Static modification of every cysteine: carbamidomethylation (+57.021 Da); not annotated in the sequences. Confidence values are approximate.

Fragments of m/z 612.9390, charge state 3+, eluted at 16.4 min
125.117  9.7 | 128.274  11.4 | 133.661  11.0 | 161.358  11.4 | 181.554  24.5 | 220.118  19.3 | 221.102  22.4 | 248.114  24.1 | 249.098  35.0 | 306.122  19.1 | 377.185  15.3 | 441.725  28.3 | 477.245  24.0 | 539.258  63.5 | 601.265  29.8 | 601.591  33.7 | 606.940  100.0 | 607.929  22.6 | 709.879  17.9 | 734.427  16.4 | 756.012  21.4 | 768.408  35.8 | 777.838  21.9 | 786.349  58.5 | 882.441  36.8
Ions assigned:
- y4, 539.26
- y6 +TK, 768.41
- y7 +N, 882.44
- y7^2+, 441.73
- y8^2+ +A, 477.25
- y14^2+, 786.35
- y14-NH3^2+, 777.84
- b2-H2O, 248.11
- b2-NH3, 249.10
- b3-NH3, 306.12
- precursor-H2O^3+, 606.94
Suggested sequence: QHGCTANDANTKYNSR
Estimated confidence: strong
Runners-up: none
PTMs: only the fixed ones | Calculated mass: 1835.7969 Da | Backbone bonds with an ion: 5 of 15 | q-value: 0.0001 | Protein: ADP-ribosylation factor GTPase-activating protein 2 (ARFGAP2, Q8N6H7) | Protein's organism: Homo sapiens | Measured neutral mass: 1835.795 Da | Residues whose order the peaks leave open: Q1-H2, G3-D8, T11-K12, Y13-R16

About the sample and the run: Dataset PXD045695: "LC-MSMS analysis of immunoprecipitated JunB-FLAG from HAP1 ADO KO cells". The analysed material came from Homo sapiens. Experimental condition: strain: HAP1; material: cells; genotype: ADO knockout, transfected with JUNB-FLAG plasmid; health: chronic myelogenous leukemia derived cell line; treatment: non-targeting control siRNA; dose: 25 nM siRNA; medium: IMDM; extract: JUNB-FLAG immunoprecipitation (Flag-Trap), Arg-C digest. Spectra from Orbitrap Eclipse, fragmentation method HCD.